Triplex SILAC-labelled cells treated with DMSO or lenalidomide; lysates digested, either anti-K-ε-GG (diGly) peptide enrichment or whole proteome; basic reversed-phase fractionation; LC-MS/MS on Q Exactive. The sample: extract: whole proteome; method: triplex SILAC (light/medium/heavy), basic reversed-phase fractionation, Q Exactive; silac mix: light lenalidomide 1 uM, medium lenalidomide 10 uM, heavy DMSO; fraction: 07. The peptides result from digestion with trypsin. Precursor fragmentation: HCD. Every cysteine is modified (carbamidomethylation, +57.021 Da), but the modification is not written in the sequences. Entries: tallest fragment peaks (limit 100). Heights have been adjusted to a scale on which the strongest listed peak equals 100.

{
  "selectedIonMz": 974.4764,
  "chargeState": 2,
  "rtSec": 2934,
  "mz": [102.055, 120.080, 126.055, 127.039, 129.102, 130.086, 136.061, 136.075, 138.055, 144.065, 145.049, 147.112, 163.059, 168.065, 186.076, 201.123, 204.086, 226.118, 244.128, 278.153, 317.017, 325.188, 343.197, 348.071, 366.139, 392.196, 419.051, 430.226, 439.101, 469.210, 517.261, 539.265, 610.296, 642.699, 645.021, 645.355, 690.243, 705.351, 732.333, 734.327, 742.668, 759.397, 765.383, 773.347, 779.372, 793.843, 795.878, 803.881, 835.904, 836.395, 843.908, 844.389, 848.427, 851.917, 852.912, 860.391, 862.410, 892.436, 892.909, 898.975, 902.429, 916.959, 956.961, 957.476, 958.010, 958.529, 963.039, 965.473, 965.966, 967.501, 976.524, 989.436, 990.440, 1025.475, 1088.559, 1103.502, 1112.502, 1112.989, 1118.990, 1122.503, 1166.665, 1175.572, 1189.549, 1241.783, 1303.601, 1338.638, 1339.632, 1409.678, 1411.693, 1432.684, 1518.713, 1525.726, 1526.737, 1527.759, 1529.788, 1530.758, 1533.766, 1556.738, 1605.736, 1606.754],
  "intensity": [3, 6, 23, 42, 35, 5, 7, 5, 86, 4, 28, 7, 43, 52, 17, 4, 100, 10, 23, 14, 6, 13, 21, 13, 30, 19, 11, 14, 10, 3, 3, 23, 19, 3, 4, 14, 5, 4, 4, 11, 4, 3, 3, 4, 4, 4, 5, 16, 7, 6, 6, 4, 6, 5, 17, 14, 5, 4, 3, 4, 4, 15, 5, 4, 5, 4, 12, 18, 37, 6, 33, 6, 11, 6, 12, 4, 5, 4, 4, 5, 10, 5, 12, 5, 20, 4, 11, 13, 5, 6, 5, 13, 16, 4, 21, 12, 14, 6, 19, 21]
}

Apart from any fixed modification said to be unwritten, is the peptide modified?
Nope.

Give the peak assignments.
imm E (102.055) | imm F (120.080) | y1-H2O (129.102) | y1-NH3 (130.086) | imm Y (136.075) | y1 (147.112) | b2-H2O (226.118) | b2 (244.128) | y2 (278.153) | b3-H2O (325.188) | b3 (343.197) | y3 (392.196) | b4 (430.226) | b5 (517.261) | y4 (539.265) | y5 (610.296) | b6 (645.355) | b13++ (705.351) | b7 (759.397) | b15++ (835.904) | y15-H2O++ (843.908) | y15-NH3++ (844.389) | y15++ (852.912) | y7 (860.391) | b16-NH3++ (892.909) | y16++ (916.959) | prec-H2O++ (965.473) | prec-NH3++ (965.966) | y8 (989.436) | b10 (1088.559) | b11 (1175.572) | y10 (1189.549) | y11 (1303.601) | b12 (1338.638) | b13 (1409.678) | y13 (1518.713) | b14 (1556.738) | y14 (1605.736)

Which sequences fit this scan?
DKVSSKNSLESYAFNMK
Conf.: very high, 99%

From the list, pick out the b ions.
b2, b3, b4, b5, b6, b7, b10, b11, b12, b13, b14 and b15.

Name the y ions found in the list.
y1, y2, y3, y4, y5, y7, y8, y10, y11, y13, y14, y15 and y16.

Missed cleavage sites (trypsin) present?
The missed-cleavage count is 2, with no cut after K2 and K6.